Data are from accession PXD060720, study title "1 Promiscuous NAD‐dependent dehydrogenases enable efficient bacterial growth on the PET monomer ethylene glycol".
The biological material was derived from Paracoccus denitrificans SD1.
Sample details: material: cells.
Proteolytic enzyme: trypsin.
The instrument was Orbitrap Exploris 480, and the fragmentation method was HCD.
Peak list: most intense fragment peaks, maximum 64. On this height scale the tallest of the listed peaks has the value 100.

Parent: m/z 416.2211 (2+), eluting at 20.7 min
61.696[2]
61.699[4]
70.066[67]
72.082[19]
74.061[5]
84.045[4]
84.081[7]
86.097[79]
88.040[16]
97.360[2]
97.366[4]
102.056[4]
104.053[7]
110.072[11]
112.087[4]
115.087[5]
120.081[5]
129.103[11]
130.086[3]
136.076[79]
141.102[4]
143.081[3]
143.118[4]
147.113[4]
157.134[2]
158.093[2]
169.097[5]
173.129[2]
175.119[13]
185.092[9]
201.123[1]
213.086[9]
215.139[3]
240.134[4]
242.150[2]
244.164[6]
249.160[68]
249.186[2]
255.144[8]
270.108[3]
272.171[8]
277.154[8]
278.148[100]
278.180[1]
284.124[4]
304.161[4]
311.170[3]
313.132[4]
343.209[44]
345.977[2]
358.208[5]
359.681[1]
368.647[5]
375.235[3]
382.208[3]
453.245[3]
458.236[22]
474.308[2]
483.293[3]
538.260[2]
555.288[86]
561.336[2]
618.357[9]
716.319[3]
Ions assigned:
ion	m/z
y(5) 2+	278.148
y(5)	555.288
L/I immonium	86.097
Y immonium	136.076
a(2)	249.160
P immonium	70.066
y(3)	343.209
y(4)	458.236
D immonium	88.040
y(1)	175.119
int(PD-CO)	185.092
int(PD)	213.086
y(2)	272.171
b(2)	277.154
y(2)-NH3	255.144
int(AP)	169.097
int(PDA)	284.124
R-NH3 immonium	112.087
int(AP-CO)	141.102
y(1)-NH3	158.093
y(5)-NH3	538.260
y(6) 2+	359.681
Sequence: LYPDAPR
How sure: 99%
PTMs: none | Precursor mass error: -1.2 ppm | Share of listed intensity explained: 78% | Bond coverage: 6 of 6 | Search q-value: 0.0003 | Protein: Transcriptional regulator, TetR family (Pden_4645, A1BB12) | Taxon: Paracoccus denitrificans | Measured neutral mass: 830.428 Da | Order not fixed by the main ion series: none